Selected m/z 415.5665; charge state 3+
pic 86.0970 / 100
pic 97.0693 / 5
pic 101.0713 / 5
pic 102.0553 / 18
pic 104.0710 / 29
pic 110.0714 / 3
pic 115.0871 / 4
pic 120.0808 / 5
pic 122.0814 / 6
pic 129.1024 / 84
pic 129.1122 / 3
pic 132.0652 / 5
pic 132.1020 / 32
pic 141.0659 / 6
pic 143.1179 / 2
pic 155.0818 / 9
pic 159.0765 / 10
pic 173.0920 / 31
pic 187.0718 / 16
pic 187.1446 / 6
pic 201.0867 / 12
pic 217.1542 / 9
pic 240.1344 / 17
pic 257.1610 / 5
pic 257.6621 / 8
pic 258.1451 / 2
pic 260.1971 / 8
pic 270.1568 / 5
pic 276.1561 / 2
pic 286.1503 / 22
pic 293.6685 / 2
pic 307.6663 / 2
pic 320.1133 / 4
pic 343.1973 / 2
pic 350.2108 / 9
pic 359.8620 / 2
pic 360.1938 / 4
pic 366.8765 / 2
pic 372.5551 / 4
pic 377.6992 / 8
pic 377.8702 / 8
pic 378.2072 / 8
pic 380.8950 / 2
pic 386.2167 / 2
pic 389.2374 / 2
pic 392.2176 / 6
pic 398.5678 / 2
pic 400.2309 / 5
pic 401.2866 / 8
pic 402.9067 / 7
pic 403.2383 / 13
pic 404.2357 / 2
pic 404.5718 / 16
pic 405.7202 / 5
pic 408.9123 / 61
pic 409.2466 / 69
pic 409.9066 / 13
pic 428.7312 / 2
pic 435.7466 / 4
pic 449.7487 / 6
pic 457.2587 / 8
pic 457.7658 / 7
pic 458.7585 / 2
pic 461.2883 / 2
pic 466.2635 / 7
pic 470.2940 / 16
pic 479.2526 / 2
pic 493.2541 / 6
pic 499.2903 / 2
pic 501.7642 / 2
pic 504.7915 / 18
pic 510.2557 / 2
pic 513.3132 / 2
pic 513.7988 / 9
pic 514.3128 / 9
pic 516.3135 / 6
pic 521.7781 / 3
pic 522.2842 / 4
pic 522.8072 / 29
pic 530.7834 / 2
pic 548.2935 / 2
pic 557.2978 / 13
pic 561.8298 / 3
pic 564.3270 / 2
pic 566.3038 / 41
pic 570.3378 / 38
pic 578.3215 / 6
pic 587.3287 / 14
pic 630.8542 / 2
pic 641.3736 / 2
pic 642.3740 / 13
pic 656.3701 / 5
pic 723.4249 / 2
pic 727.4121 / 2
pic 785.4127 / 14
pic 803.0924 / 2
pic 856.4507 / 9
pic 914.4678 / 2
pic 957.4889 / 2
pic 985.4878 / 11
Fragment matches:
ion	m/z
L/I immonium	86.10
y1	132.10
a2	173.09
y8^2	522.81
E immonium	102.06
y9^2	587.33
b9^2	557.30
b2	201.09
b8	985.49
b7	856.45
y8-18^2	513.80
y2	260.20
b8^2	493.25
y7-18^2	449.75
y9-18^2	578.32
R immonium	129.11
b5^2	307.67
y3	389.24
y7^2	458.76
b9-18^2	548.29
b7^2	428.73
b6	727.41
Candidate: AEKREIEEKL
Match confidence: 80%
Runners-up: AELEREKEKL 15%
Observed mass: 1243.678 Da

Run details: Sample species: Homo sapiens. Which protease was used? None; the peptides were measured undigested. MS/MS on Q Exactive, fragmentation by HCD.